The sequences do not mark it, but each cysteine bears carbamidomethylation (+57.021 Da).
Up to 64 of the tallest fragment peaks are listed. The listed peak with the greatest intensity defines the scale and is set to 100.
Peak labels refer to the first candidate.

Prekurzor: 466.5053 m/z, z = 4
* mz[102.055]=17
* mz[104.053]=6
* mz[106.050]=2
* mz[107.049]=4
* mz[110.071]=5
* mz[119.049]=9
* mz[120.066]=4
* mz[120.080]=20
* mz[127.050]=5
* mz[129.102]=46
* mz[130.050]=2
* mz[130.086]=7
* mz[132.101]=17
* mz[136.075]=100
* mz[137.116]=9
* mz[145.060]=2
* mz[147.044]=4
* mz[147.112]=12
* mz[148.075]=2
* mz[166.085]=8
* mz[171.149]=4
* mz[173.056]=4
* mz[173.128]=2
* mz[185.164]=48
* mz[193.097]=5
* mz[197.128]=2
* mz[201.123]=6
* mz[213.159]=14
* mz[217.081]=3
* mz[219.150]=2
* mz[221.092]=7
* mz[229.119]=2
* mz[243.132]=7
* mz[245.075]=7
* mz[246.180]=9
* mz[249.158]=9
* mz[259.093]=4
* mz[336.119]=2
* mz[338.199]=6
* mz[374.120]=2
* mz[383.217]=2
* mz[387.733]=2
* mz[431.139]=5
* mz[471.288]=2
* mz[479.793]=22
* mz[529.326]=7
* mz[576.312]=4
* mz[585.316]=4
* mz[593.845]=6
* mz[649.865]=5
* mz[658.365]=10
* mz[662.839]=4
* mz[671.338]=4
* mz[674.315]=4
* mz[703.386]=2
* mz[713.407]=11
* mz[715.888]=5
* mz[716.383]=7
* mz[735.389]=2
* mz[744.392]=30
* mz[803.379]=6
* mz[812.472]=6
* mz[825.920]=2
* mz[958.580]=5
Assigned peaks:
147.112  y1 +K
246.180  y2 +V
958.580  y8
479.793  y8++
529.326  y9++ +V
593.845  y10++ +E
658.365  y11++ +E
715.888  y12++ +D
744.392  y13++ +G
825.920  y14++ +Y
213.159  b2 +VL
129.102  y1-H2O
130.086  y1-NH3
735.389  y13-H2O++
185.164  a2
145.060  internal-GD-CO
173.056  internal-GD
193.097  internal-YG-CO
197.128  internal-VP
201.123  internal-EV-CO
217.081  internal-DE-CO
221.092  internal-YG
229.119  internal-EV
245.075  internal-DE
259.093  internal-EE
336.119  internal-YGD
374.120  internal-DEE
431.139  internal-GDEE
713.407  internal-PRSPFK
102.055  E immonium
120.080  F immonium
136.075  Y immonium
716.383  y12++ isotope
Rank 1: VLYGDEEVPRSPFKVK
Certainty: 99%
Molecular formula: C86H135N21O25 | Calculated mass: 1861.9938 Da | Mass error: -0.9 ppm | Bonds covered: 9 of 15 | Protein match: Filamin-A (FLNA, P21333) | Taxon: Homo sapiens | Order not shown by the fragments: V1-L2, P9-K14

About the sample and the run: Sample from Homo sapiens. Sample details: material: cell lysate; method: SILAC, Q Exactive; silac pair: MCF-10A vs MCF-7. Note that fragmentation was by HCD.